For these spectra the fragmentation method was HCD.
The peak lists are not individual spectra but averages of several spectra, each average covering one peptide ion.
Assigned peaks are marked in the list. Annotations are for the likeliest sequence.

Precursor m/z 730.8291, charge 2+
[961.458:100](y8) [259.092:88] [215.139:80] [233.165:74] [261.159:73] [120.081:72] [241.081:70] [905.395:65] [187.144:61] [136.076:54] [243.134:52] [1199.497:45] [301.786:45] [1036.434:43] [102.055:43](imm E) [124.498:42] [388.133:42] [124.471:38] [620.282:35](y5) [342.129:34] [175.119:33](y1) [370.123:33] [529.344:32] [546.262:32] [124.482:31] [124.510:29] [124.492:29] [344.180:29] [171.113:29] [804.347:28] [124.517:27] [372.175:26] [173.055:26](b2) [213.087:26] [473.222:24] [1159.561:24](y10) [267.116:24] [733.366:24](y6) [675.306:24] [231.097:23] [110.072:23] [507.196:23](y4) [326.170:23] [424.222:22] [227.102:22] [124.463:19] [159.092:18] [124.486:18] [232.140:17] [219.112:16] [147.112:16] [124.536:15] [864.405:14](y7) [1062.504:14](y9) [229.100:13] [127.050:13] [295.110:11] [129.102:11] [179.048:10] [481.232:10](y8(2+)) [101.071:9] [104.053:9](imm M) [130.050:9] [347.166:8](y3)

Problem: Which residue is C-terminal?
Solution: R, that is, arginine.

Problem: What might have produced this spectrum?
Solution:
1. GDEPTPMILC(+57.02)GDR | 99%

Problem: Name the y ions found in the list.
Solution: y1, y3, y4, y5, y6, y7, y8, y9 and y10.

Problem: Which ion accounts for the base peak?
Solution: Peak at m/z 961.458, assigned y8: the last 8 residues (PMILCGDR), charge 1+.

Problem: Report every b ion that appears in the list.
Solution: b2.

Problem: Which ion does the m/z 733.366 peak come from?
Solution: The peak at m/z 733.366 is y6: the last 6 residues (ILCGDR), charge 1+.